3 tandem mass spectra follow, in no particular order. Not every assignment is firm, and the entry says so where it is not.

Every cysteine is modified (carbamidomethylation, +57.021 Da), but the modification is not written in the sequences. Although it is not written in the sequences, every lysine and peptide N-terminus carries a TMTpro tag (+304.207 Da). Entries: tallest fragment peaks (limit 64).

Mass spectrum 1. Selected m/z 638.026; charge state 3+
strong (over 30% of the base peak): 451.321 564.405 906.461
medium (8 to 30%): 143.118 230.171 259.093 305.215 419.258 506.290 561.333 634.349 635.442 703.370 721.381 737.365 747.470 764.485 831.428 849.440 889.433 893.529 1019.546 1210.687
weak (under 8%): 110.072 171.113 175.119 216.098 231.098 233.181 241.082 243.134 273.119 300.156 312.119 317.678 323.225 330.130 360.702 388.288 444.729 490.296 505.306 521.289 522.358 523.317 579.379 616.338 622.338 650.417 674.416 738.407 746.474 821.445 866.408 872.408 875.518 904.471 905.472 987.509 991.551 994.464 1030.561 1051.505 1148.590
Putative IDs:
* NSQSQGIEEALK: 99%
Molecular formula: C69[13C]14H140N18[15N]4O28
Residues whose order the peaks leave open: none
Interpreted peaks: 143.118 = internal GI-CO | 171.113 = internal GI | 216.098 = internal SQ | 231.098 = internal EE-CO | 241.082 = internal EE-H2O | 243.134 = internal IE | 259.093 = internal EE | 273.119 = internal SQG | 300.156 = internal GIE | 305.215 = cleaved tag | 312.119 = internal EEA-H2O | 330.130 = internal EEA | 419.258 = b1 | 451.321 = y1 | 506.290 = b2 | 523.317 = y7-H2O++ | 564.405 = y2 | 616.338 = b3-H2O | 634.349 = b3 | 635.442 = y3 | 703.370 = b4-H2O | 721.381 = b4 | 738.407 = y11-H2O++ | 746.474 = y4-H2O | 764.485 = y4 | 821.445 = a5 | 831.428 = b5-H2O | 849.440 = b5 | 875.518 = y5-H2O | 889.433 = b6-NH3 | 893.529 = y5 | 906.461 = b6 | 991.551 = a7 | 1019.546 = b7 | 1148.590 = b8

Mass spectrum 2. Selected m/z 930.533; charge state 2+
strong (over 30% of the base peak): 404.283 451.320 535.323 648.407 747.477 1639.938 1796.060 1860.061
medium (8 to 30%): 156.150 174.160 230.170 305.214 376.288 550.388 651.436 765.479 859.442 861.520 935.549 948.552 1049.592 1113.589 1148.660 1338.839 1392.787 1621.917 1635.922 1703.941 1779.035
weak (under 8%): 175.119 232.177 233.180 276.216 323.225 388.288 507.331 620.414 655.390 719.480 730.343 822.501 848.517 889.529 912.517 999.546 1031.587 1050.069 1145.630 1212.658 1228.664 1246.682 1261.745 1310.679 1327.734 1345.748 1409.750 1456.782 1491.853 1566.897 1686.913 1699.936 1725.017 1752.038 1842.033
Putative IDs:
* VMLVNSM[+15.9949]NTVK: 99%
Molecular formula: C68[13C]14H144N16[15N]4O23S2
Residues whose order the peaks leave open: none
Interpreted peaks: 305.214 = cleaved tag | 376.288 = a1 | 404.283 = b1 | 451.320 = y1 | 507.331 = a2 | 535.323 = b2 | 550.388 = y2 | 620.414 = a3 | 648.407 = b3 | 651.436 = y3 | 719.480 = a4 | 747.477 = b4 | 765.479 = y4 | 848.517 = y5-CH4SO | 861.520 = b5 | 912.517 = y5 | 935.549 = y6-CH4SO | 948.552 = b6 | 999.546 = y6 | 1031.587 = b7-CH4SO | 1049.592 = y7-CH4SO | 1113.589 = y7 | 1145.630 = b8-CH4SO | 1148.660 = y8-CH4SO | 1212.658 = y8 | 1246.682 = b9-CH4SO | 1261.745 = y9-CH4SO | 1310.679 = b9 | 1345.748 = b10-CH4SO | 1392.787 = y10-CH4SO | 1409.750 = b10 | 1456.782 = y10 | 1860.061 = precursor

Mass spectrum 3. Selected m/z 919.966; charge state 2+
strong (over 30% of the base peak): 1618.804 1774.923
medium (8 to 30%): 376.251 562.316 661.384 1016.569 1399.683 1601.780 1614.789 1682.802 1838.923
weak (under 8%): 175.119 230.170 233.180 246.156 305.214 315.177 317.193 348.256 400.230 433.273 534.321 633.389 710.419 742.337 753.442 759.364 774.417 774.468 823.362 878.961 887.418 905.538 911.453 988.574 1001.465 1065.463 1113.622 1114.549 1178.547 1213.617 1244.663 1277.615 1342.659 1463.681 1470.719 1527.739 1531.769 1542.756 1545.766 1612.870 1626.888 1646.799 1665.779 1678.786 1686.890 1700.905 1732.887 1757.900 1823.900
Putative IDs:
* AGEVLNQPMMM[+15.9949]AAR: 50%
* AGEVLNQPMM[+15.9949]MAAR: 40%
Too few site-determining ions to place the modification firmly.
Interpreted peaks, taking the likeliest candidate: 175.119 = y1 | 246.156 = y2 | 305.214 = cleaved tag | 317.193 = y3 | 348.256 = a1 | 376.251 = b1 | 400.230 = y4-CH4SO | 433.273 = b2 | 534.321 = a3 | 562.316 = b3 | 633.389 = a4 | 661.384 = b4 | 759.364 = y7-CH4SO | 774.468 = b5 | 823.362 = y7 | 887.418 = y8-CH4SO | 911.453 = precursor-NH3++ | 988.574 = a7 | 1001.465 = y9-CH4SO | 1016.569 = b7 | 1065.463 = y9 | 1113.622 = b8 | 1114.549 = y10-CH4SO | 1178.547 = y10 | 1213.617 = y11-CH4SO | 1244.663 = b9 | 1277.615 = y11 | 1342.659 = y12-CH4SO | 1399.683 = y13-CH4SO | 1463.681 = y13 | 1646.799 = b13-H2O | 1838.923 = precursor

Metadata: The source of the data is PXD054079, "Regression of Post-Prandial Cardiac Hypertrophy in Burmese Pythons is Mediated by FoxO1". The sample under study is from Python bivittatus. The proteins had been digested by trypsin. Measurements were performed with Q Exactive HF-X as the instrument. The peak lists were processed by MaxQuant, which moves fragments of known charge to their 1+ m/z.